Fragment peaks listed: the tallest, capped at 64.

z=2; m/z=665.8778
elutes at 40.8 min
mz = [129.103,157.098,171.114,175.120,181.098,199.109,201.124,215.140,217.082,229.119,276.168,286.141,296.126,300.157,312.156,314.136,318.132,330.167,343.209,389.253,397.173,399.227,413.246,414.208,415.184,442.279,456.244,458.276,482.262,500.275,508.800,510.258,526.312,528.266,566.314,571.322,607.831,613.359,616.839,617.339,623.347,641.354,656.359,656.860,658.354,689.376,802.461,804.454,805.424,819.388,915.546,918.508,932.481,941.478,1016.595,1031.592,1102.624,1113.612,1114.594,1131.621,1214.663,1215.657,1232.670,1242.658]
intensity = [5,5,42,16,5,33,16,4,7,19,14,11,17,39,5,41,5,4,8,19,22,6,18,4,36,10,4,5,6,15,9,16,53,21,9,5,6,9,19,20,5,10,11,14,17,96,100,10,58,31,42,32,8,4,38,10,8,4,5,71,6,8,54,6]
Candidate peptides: {"DIALIFSEVPAR": 0.99}
Modifications: none | Precursor error: +8.9 ppm | Bond coverage: 9 of 11 | From protein: Arginine biosynthesis bifunctional protein ArgJ (argJ, A0A1M6J1Z7) | Residues: 34-45 | Observed mass: 1329.741 Da
Ions assigned:
175.120	y1
201.124	a2
229.119	b2
300.157	b3
343.209	y3
413.246	b4
442.279	y4
571.322	y5
658.354	y6
805.424	y7
918.508	y8
1031.592	y9
1102.624	y10

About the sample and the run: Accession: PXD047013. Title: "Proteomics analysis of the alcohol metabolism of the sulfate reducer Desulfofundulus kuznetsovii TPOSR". organism=Desulfofundulus sp. TPOSR. Sample details: strain: TPOSR (DSM 110707); genome: GCF_011393055.1; material: cells; treatment: lactate (20 mM) as electron donor; time: mid-exponential phase. The sample was digested using trypsin. The instrument in this experiment was Orbitrap Exploris 480; ions were fragmented by HCD.